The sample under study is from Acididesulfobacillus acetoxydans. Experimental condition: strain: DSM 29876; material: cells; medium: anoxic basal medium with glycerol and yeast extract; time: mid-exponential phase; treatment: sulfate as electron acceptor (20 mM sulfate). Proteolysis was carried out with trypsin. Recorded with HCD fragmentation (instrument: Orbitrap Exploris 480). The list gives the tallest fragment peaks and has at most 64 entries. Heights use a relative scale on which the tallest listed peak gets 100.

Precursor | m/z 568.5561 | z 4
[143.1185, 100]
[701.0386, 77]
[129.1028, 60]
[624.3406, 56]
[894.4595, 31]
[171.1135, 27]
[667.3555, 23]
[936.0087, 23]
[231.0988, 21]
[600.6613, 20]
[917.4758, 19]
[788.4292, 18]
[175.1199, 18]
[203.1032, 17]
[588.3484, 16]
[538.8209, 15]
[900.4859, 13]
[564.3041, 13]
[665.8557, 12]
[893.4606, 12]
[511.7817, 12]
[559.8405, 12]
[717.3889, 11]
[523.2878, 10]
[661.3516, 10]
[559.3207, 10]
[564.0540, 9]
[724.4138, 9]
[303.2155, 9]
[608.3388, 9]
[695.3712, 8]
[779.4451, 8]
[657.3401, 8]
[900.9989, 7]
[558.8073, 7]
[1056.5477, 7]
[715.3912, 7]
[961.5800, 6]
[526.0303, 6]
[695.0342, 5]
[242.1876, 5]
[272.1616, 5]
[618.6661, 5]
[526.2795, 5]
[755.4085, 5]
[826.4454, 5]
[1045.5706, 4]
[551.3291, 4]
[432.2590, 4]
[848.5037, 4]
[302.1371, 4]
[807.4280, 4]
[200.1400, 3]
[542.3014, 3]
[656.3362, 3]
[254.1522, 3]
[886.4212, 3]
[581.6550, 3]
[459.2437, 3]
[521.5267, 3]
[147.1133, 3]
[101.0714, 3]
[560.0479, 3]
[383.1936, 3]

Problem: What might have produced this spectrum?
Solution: GITEAGGQKVDVAKEAEGVEKR, probability 0.99

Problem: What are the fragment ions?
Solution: 101.0714 is immonium Q, 143.1185 is a2, 171.1135 is b2, 175.1199 is y1, 200.1400 is internal AK, 203.1032 is internal TE-CO, 231.0988 is internal TE, 254.1522 is b3-H2O, 272.1616 is b3, 302.1371 is internal TEA, 303.2155 is y2, 383.1936 is b4-H2O, 432.2590 is y3, 459.2437 is y8²⁺, 523.2878 is y9²⁺, 526.0303 is y20⁴⁺, 526.2795 is y20⁴⁺ 13C, 558.8073 is y10²⁺, 564.0540 is precursor-H2O⁴⁺, 564.3041 is precursor-NH3⁴⁺, 581.6550 is y16³⁺, 588.3484 is y5, 600.6613 is y17³⁺, 608.3388 is y11²⁺, 624.3406 is y18³⁺, 657.3401 is y12-NH3²⁺, 665.8557 is y12²⁺, 667.3555 is y19³⁺, 701.0386 is y20³⁺, 715.3912 is y13²⁺, 717.3889 is y6, 779.4451 is y14²⁺, 788.4292 is y7, 900.4859 is y17²⁺, 917.4758 is y8, 936.0087 is y18²⁺, 1045.5706 is y9, 1056.5477 is b11